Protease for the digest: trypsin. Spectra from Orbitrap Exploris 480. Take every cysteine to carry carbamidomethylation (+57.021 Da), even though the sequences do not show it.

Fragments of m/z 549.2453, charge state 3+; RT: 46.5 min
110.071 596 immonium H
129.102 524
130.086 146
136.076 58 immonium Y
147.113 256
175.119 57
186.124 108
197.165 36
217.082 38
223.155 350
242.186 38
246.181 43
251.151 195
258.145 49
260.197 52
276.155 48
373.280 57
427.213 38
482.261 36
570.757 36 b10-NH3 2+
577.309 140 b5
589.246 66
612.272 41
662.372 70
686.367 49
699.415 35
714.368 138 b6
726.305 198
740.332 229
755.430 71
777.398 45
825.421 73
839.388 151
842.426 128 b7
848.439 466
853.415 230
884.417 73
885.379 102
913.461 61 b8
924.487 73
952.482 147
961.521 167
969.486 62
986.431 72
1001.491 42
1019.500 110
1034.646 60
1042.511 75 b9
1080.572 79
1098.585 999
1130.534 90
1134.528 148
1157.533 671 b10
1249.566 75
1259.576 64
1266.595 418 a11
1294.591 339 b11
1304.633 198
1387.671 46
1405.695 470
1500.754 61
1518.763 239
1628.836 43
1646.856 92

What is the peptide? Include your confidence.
{"RSGYLHQAEDHMMA": "firm"}

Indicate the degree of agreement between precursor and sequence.
The m/z calculates to 549.2452, so the error is +0.2 ppm.